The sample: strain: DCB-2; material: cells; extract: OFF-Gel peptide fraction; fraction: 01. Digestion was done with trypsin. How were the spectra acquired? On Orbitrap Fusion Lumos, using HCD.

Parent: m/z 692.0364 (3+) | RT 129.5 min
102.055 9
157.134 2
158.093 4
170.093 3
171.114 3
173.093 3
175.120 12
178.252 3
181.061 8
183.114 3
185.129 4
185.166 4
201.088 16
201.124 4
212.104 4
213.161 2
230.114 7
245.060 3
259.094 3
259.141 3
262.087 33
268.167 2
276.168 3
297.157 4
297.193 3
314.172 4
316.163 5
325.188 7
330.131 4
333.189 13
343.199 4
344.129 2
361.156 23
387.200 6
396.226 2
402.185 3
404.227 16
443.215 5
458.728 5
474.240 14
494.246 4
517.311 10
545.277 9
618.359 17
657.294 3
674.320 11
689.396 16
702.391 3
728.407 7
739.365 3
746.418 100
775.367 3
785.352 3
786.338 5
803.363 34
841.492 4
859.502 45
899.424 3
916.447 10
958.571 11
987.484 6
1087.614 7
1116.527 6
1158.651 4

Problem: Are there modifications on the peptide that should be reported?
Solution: Yes, it has oxidation on M2.

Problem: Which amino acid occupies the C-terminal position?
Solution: Residue: arginine (R).

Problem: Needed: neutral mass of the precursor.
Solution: 2073.087 Da, found by subtracting 1.00728 from the m/z and multiplying the difference by 3.

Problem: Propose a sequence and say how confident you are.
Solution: NM[Oxidation]VLAEELAEVLGATLAGTR
How sure: 99%

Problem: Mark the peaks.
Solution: E immonium = 102.055, int. LA-CO = 157.134, y1-NH3 = 158.093, int. LG = 171.114, int. AT = 173.093, y1 = 175.120, int. LA = 185.129, int. VL-CO = 185.166, int. AE = 201.088, int. GAT-H2O = 212.104, int. VL = 213.161, int. GAT = 230.114, b2-NH3 = 245.060, int. EE = 259.094, y2-NH3 = 259.141, b2 = 262.087, y2 = 276.168, b3-CH4SO = 297.157, int. LAE = 314.172, y3-NH3 = 316.163, int. AEE = 330.131, y3 = 333.189, int. LGAT = 343.199, b3-NH3 = 344.129, b3 = 361.156, y4-NH3 = 387.200, y4 = 404.227, int. LAEE = 443.215, b4 = 474.240, y5 = 517.311, b5 = 545.277, y6 = 618.359, b6-NH3 = 657.294, b6 = 674.320, y7 = 689.396, y8-H2O = 728.407, b7-CH4SO = 739.365, y8 = 746.418, a7 = 775.367, b7-H2O = 785.352, b7-NH3 = 786.338, b7 = 803.363, y9-H2O = 841.492, y9 = 859.502, b8-NH3 = 899.424, b8 = 916.447, y10 = 958.571, b9 = 987.484, y11 = 1087.614, b10 = 1116.527, y12 = 1158.651

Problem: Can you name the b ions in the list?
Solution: b2, b3, b4, b5, b6, b7, b8, b9 and b10.